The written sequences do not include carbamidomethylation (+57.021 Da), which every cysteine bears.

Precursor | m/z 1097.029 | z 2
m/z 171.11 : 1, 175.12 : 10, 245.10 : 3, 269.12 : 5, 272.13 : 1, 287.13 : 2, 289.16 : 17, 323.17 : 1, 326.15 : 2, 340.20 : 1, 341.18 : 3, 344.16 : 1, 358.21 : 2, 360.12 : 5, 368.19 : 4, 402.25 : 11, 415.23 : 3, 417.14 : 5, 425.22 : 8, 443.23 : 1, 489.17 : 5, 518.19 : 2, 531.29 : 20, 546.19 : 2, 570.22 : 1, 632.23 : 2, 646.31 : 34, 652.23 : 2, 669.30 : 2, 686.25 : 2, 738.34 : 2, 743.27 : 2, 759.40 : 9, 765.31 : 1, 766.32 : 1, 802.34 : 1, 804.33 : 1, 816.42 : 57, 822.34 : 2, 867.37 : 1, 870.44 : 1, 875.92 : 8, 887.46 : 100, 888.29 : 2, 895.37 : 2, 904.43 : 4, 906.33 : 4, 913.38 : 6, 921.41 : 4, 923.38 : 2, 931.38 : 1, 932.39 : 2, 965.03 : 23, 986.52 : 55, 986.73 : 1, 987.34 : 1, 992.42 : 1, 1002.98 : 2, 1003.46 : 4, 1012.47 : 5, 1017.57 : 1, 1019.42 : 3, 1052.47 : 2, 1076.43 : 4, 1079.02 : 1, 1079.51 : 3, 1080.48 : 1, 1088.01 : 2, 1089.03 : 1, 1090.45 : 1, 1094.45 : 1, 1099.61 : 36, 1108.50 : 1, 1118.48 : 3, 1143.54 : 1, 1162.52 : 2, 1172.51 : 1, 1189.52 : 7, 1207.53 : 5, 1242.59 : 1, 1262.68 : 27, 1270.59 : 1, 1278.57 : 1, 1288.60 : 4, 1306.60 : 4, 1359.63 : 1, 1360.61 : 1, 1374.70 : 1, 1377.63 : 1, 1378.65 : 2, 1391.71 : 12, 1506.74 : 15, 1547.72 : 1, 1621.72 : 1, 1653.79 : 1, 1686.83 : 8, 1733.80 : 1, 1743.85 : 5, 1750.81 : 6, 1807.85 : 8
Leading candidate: VAGGTGPM[Oxidation]DEYLVAGIDEINR (99%)
Modifications: oxidation on M8
Molecular formula: C93H149N25O34S
Cleavages seen: 17 of 20
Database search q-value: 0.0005
Cleavage: one end was not made by the enzyme
Annotated peaks:
175.12: y1
289.16: y2
402.25: y3
531.29: y4
646.31: y5
759.40: y6
816.42: y7
887.46: y8
986.52: y9
1099.61: y10
1262.68: y11
1391.71: y12
1506.74: y13
1653.79: y14
875.92: y15 2+
1807.85: y16
904.43: y16 2+
171.11: b2
443.23: b6
802.34: b9
931.38: b10
1094.45: b11
1207.53: b12
1306.60: b13
1377.63: b14
272.13: y2-NH3
870.44: y8-NH3
1374.70: y12-NH3
1686.83: y15-CH4SO
1733.80: y15-NH3
1743.85: y16-CH4SO
1002.98: y19-H2O 2+
1003.46: y19-NH3 2+
368.19: b5-H2O
425.22: b6-H2O
669.30: b8-H2O
738.34: b9-CH4SO
913.38: b10-H2O
1076.43: b11-H2O
1189.52: b12-H2O
1359.63: b14-H2O
415.23: a6
245.10: PM[Oxidation] internal
287.13: AGGT internal
360.12: PM[Oxidation]D internal
417.14: GPM[Oxidation]D internal
489.17: PM[Oxidation]DE internal
652.23: PM[Oxidation]DEY internal
765.31: PM[Oxidation]DEYL internal
1378.65: b14 isotope

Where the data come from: The material is from Phormidium sp. OSCR. Recorded for this sample: material: cell pellet; treatment: 13C-bicarbonate (2% 13C); setting: stirred photobioreactor, 16:8 h light:dark. Digestion enzyme: trypsin. The measurements used Q Exactive as the mass spectrometer and HCD for fragmentation.